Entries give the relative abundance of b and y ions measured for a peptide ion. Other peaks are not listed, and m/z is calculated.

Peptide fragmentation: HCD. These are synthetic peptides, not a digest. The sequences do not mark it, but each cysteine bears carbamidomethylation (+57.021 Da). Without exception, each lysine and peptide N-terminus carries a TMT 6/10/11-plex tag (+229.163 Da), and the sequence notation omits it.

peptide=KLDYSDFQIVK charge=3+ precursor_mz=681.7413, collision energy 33
BEGIN PEAKS
(294.218 4%) [b1^2+]
(294.718 2%) [y3^2+]
(350.760 4%) [b2^2+]
(376.276 40%) [y1]
(408.273 81%) [b3^2+]
(475.344 59%) [y2]
(489.805 7%) [b4^2+]
(533.321 10%) [b5^2+]
(587.428 4%) [b1]
(588.428 40%) [y3]
(590.834 100%) [b6^2+]
(664.369 28%) [b7^2+]
(716.487 14%) [y4]
(728.398 62%) [b8^2+]
(728.898 46%) [y10^2+]
(784.940 16%) [b9^2+]
(815.539 4%) [b3]
(834.474 3%) [b10^2+]
(863.555 14%) [y5]
(978.602 4%) [b4]
(1065.635 3%) [b5]
(1180.661 4%) [b6]
(1228.677 5%) [y8]
(1327.730 2%) [b7]
END PEAKS

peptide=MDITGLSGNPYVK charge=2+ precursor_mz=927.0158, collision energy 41
BEGIN PEAKS
(361.211 15%) [b1]
(376.276 43%) [y1]
(475.344 17%) [y2]
(476.238 100%) [b2]
(589.322 19%) [b3]
(638.407 4%) [y3]
(690.369 14%) [b4]
(735.460 32%) [y4]
(747.391 29%) [b5]
(849.503 2%) [y5]
(860.475 14%) [b6]
(906.525 3%) [y6]
(947.507 6%) [b7]
(993.557 4%) [y7]
(1004.528 7%) [b8]
(1118.571 15%) [b9]
(1163.662 1%) [y9]
(1215.624 1%) [b10]
(1264.710 1%) [y10]
END PEAKS

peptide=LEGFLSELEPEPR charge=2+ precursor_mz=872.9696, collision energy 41
BEGIN PEAKS
(175.119 40%) [y1]
(272.172 100%) [y2]
(343.254 20%) [b1]
(401.214 1%) [y3]
(472.297 17%) [b2]
(498.267 33%) [y4]
(529.318 13%) [b3]
(627.310 1%) [y5]
(676.387 14%) [b4]
(740.394 4%) [y6]
(789.471 8%) [b5]
(876.503 5%) [b6]
(956.468 1%) [y8]
(1005.545 7%) [b7]
(1118.630 1%) [b8]
(1273.642 1%) [y11]
END PEAKS

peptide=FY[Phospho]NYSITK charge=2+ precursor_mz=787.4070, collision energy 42
BEGIN PEAKS
(376.276 96%) [y1]
(377.239 100%) [b1]
(477.323 96%) [y2]
(590.407 31%) [y3]
(620.268 30%) [b2]
(677.440 38%) [y4]
(734.311 50%) [b3]
(840.503 16%) [y5]
(897.375 24%) [b4]
(954.546 10%) [y6]
(984.407 12%) [b5]
(1097.491 4%) [b6]
(1197.575 5%) [y7]
(1198.538 4%) [b7]
END PEAKS

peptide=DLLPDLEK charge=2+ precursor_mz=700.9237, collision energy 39
BEGIN PEAKS
(345.197 100%) [b1]
(376.276 46%) [y1]
(415.745 3%) [y5^2+]
(458.281 94%) [b2]
(505.318 13%) [y2]
(571.365 63%) [b3]
(618.402 35%) [y3]
(668.418 1%) [b4]
(733.429 5%) [y4]
(783.445 17%) [b5]
(830.482 55%) [y5]
(896.529 3%) [b6]
(943.566 7%) [y6]
(1025.572 3%) [b7]
(1056.650 4%) [y7]
END PEAKS

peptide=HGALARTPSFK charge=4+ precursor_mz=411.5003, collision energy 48
BEGIN PEAKS
(184.118 100%) [b1^2+]
(212.629 16%) [b2^2+]
(248.147 4%) [b3^2+]
(279.175 4%) [b6^3+]
(304.690 2%) [b4^2+]
(354.218 1%) [y4^2+]
(367.229 16%) [b1]
(376.276 31%) [y1]
(418.259 6%) [b6^2+]
(424.251 21%) [b2]
(426.257 1%) [y10^3+]
(495.288 17%) [b3]
(518.311 2%) [y7^2+]
(523.344 9%) [y2]
(574.853 1%) [y8^2+]
(608.372 4%) [b4]
(610.376 7%) [y3]
(679.409 2%) [b5]
(707.429 5%) [y4]
END PEAKS

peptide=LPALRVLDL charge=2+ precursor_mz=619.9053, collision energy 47
BEGIN PEAKS
(132.102 5%) [y1]
(247.129 15%) [y2]
(343.254 100%) [b1]
(360.213 1%) [y3]
(390.768 31%) [b5^2+]
(440.307 17%) [b2]
(496.845 3%) [b7^2+]
(511.344 91%) [b3]
(554.358 8%) [b8^2+]
(615.382 7%) [y5]
(624.428 24%) [b4]
(728.466 4%) [y6]
(799.504 4%) [y7]
(896.556 38%) [y8]
END PEAKS

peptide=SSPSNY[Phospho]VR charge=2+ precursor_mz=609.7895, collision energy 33
BEGIN PEAKS
(175.119 100%) [y1]
(274.187 6%) [y2]
(317.202 42%) [b1]
(404.234 71%) [b2]
(517.217 4%) [y3]
(588.319 13%) [b4]
(631.260 4%) [y4]
(702.362 29%) [b5]
(718.292 8%) [y5]
(815.345 54%) [y6]
(902.377 28%) [y7]
(945.392 31%) [b6]
(1044.460 31%) [b7]
END PEAKS

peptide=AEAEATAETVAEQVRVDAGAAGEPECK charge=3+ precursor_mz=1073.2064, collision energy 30
BEGIN PEAKS
(301.207 14%) [b1]
(376.276 14%) [y1]
(381.704 2%) [y4^2+]
(430.250 21%) [b2]
(501.287 13%) [b3]
(536.306 24%) [y2]
(630.330 23%) [b4]
(701.367 14%) [b5]
(762.402 71%) [y4]
(794.901 2%) [y13^2+]
(802.414 11%) [b6]
(844.435 3%) [y14^2+]
(873.452 10%) [b7]
(891.444 4%) [y5]
(893.463 11%) [b15^2+]
(908.465 15%) [y15^2+]
(942.997 6%) [b16^2+]
(948.466 12%) [y6]
(972.986 3%) [y16^2+]
(1000.510 100%) [b17^2+]
(1002.494 17%) [b8]
(1008.505 12%) [y17^2+]
(1019.503 16%) [y7]
(1036.029 7%) [b18^2+]
(1064.540 12%) [b19^2+]
(1090.540 3%) [y8]
(1100.058 10%) [b20^2+]
(1103.542 6%) [b9]
(1108.563 20%) [y19^2+]
(1135.577 10%) [b21^2+]
(1147.562 9%) [y9]
(1164.087 8%) [b22^2+]
(1173.084 9%) [y20^2+]
(1202.610 7%) [b10]
(1208.602 12%) [y21^2+]
(1218.599 58%) [y10]
(1228.609 57%) [b23^2+]
(1259.126 14%) [y22^2+]
(1273.647 8%) [b11]
(1294.645 21%) [y23^2+]
(1333.625 7%) [y11]
(1341.656 18%) [b25^2+]
(1359.166 11%) [y24^2+]
(1394.685 19%) [y25^2+]
(1402.690 9%) [b12]
(1421.672 5%) [b26^2+]
(1432.694 5%) [y12]
(1459.206 11%) [y26^2+]
(1530.749 45%) [b13]
END PEAKS

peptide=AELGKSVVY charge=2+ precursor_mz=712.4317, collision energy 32
BEGIN PEAKS
(281.150 2%) [y2]
(301.207 12%) [b1]
(430.250 26%) [b2]
(479.310 13%) [b5^2+]
(522.826 37%) [b6^2+]
(543.334 12%) [b3]
(572.361 99%) [b7^2+]
(600.355 6%) [b4]
(621.895 100%) [b8^2+]
(824.508 4%) [y5]
(881.529 18%) [y6]
(957.613 3%) [b5]
(994.613 15%) [y7]
(1044.645 2%) [b6]
(1123.656 14%) [y8]
(1143.714 2%) [b7]
END PEAKS